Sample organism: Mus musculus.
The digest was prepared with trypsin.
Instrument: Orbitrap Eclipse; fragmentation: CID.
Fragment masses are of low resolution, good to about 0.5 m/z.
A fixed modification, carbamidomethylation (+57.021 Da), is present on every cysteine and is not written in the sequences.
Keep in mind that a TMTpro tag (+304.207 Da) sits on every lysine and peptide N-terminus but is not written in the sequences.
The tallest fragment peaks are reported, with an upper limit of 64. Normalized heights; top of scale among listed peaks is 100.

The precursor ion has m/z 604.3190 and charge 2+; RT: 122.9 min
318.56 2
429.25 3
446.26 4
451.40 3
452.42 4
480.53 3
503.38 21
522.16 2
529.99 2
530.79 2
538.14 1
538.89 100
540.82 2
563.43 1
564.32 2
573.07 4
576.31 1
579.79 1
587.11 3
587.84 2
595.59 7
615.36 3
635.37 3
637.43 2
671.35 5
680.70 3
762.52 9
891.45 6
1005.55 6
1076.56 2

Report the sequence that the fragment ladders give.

In neutral form, the 2+ precursor at m/z 604.3190 has a mass of 1206.623 Da.

b series, reading in from the N-terminus, initial value a proton (1.007):
b1 452.42: +451.41 = F with the terminal +304.21
b2 615.36: +162.94 = Y
b3 762.52: +147.16 = F
b4 891.45: +128.93 = E
b5 1005.55: +114.10 = N
b6 1076.56: +71.01 = A
How far from the last b ion to MH+ minus water? 113.06 = L/I

With a calculated mass of 1206.625 Da, FYFENAL is the matched peptide. These steps cannot tell L from I.

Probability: 99%
Peak identities: b3 at 762.52, b4 at 891.45, b5 at 1005.55, y4 at 446.26, b1 at 452.42, y4-17 at 429.25, b2 at 615.36, b6 at 1076.56, y5-17 at 576.31